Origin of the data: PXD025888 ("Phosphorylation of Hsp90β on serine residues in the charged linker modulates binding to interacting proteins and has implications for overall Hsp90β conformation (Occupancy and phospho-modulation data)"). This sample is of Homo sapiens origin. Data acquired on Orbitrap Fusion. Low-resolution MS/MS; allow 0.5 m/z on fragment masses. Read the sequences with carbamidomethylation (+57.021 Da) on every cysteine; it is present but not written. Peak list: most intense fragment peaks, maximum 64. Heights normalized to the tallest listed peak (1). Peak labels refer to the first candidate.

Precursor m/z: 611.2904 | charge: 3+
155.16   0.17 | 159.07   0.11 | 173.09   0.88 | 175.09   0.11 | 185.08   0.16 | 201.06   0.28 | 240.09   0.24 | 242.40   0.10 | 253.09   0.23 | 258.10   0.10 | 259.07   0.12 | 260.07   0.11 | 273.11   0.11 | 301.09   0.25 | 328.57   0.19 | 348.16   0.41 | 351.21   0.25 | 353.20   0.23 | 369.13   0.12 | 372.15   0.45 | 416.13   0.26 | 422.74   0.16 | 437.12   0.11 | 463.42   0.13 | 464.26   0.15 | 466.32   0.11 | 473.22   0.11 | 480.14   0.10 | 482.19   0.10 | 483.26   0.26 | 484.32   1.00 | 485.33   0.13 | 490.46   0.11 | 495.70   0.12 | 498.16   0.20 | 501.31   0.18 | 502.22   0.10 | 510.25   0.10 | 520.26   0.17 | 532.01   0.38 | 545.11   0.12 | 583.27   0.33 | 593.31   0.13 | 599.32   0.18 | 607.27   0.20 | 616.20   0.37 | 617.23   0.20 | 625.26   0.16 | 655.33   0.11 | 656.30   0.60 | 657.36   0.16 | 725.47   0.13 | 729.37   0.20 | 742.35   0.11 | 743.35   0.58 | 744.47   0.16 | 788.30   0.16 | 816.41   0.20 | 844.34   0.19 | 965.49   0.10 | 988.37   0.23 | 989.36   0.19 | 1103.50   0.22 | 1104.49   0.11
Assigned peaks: 155.16 (y1 +K(+8)), 484.32 (y3 +YR(+10)), 599.32 (y4 +D), 656.30 (y5 +G), 743.35 (y6 +S), 372.15 (y6²⁺), 844.34 (y7 +T), 422.74 (y7²⁺), 480.14 (y8²⁺ +D), 1103.50 (y10 +SG), 201.06 (b2 +SL), 501.31 (b4 +YH), 616.20 (b5 +D), 729.37 (b6 +I), 437.12 (b8²⁺ +SG), 988.37 (b9 +D), 483.26 (b4-H2O), 173.09 (a2), 473.22 (a4), 816.41 (b7 or y14²⁺), 485.33 (y3+i), 657.36 (y5+i), 744.47 (y6+i), 1104.49 (y10+i)
Candidate: SLYHDISGDTSGDYR(+10)K(+8)
Certainty: secure
Close rivals: n/a
Mods: a heavy SILAC label on R15 and a heavy SILAC label on K16; Chemical formula: C65[13C]12H116N16[15N]6O29; Matched intensity: 51%; Observed mass: 1830.849 Da